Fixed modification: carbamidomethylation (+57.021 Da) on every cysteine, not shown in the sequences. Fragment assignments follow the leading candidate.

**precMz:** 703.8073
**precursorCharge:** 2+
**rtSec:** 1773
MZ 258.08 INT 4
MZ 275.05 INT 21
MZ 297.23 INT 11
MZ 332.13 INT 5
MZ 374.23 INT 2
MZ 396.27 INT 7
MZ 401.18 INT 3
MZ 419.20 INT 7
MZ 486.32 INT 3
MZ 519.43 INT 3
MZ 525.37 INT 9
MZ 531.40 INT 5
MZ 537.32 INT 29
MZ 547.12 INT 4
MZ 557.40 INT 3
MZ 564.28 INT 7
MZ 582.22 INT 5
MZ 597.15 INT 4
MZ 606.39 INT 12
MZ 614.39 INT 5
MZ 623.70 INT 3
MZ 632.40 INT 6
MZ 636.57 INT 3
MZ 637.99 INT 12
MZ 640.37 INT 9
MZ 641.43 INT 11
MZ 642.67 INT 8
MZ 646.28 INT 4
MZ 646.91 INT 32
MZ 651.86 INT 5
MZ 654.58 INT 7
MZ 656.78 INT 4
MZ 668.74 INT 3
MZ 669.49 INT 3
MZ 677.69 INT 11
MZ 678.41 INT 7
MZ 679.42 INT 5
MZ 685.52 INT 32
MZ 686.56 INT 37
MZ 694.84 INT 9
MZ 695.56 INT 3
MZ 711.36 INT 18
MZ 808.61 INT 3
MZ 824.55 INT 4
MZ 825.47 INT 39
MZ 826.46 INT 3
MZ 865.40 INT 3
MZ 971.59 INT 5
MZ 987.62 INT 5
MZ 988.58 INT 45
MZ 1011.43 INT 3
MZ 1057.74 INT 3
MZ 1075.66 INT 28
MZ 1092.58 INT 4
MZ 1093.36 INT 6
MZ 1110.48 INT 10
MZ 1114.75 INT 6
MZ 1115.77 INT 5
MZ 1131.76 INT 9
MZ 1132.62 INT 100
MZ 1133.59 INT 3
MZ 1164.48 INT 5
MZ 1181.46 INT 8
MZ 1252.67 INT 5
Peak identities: [(297.23, "y3 +AAK[Label:13C(6)15N(2)]"), (396.27, "y4 +V"), (525.37, "y5 +E"), (711.36, "y7 +GE"), (825.47, "y8 +N"), (988.58, "y9 +Y"), (1075.66, "y10 +S"), (1132.62, "y11 +G"), (646.91, "y12++ +C"), (275.05, "b2 +NC"), (332.13, "b3 +G"), (419.20, "b4 +S"), (582.22, "b5 +Y"), (1011.43, "b9"), (1110.48, "b10 +V"), (1181.46, "b11 +A"), (1252.67, "b12 +A"), (971.59, "y9-NH3"), (637.99, "y12-H2O++"), (258.08, "b2-NH3"), (401.18, "b4-H2O"), (564.28, "b5-H2O"), (678.41, "b6-H2O"), (865.40, "b8-NH3"), (1092.58, "b10-H2O"), (1093.36, "b10-NH3"), (1164.48, "b11-NH3"), (694.84, "p-H2O++"), (826.46, "y8 isotope"), (1133.59, "y11 isotope")]
ID: NCGSYNGEEVAAK[Label:13C(6)15N(2)]
Certainty: high
Runners-up: none close
PTMs: a heavy SILAC label on K13
Error: -1.6 ppm
Share of listed intensity explained: 62%
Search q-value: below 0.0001
From protein: Large ribosomal subunit protein bL32 (rpmF, A6QFY1)
Location: 45-57
Residues whose order the peaks leave open: G7-E8

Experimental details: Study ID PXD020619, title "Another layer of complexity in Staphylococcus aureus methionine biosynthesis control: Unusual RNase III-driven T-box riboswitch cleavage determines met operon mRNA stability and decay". Sample source (organism): Staphylococcus aureus subsp. aureus str. Newman. Digestion was done with trypsin. Fragmentation type: CID. Fragment tolerance: 0.5 m/z.